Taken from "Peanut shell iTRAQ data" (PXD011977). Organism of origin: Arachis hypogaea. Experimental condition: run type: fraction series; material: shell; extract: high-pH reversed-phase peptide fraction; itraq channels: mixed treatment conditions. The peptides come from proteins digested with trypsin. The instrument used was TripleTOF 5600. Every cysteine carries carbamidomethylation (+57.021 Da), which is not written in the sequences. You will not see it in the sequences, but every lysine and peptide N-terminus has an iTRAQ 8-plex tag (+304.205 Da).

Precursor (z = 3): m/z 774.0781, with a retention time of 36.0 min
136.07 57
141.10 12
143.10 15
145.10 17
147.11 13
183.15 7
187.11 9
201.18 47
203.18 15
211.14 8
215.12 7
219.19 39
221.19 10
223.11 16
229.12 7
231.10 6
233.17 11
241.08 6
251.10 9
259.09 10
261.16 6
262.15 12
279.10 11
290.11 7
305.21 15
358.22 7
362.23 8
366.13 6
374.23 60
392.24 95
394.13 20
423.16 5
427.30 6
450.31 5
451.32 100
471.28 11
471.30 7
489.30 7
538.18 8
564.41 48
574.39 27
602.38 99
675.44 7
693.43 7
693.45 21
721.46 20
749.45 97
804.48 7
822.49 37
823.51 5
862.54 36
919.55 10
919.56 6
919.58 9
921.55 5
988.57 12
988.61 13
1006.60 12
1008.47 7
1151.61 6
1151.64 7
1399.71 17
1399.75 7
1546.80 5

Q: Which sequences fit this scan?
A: SPIFLGSYDDVEEIK
Assignment confidence: 0.99
Other possibilities: none found

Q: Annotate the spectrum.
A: y1 (451.32), b3 (602.38), b4 (749.45), b1 (392.24), imm(Y) (136.07), y2 (564.41), y4 (822.49), b5 (862.54), a3 (574.39), y3 (693.45), int(YDD) (394.13), a4 (721.46), b10 (1399.71), int(SY-CO) (223.11), cleaved tag (305.21), b7-H2O (988.57), b7 (1006.60), int(IF-CO) (233.17), int(YD) (279.10), b2-H2O (471.28), int(EE) (259.09), int(SY) (251.10), int(PI) (211.14), y3-H2O (675.44), int(PIF) (358.22), b8-H2O (1151.64), int(PI-CO) (183.15), int(VE) (229.12), b2 (489.30), int(PIFL) (471.30), y4-H2O (804.48), b6 (919.56), int(SYD) (366.13), int(EE-CO) (231.10), y7 (1151.61), int(IF) (261.16), int(GSYD) (423.16), y5 (921.55)

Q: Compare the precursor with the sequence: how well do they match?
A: Computed m/z 774.0893, giving -14.4 ppm error.

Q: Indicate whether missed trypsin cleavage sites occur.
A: No.

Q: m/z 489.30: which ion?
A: That peak, m/z 489.30, is b2: the first 2 residues (SP), charge 1+.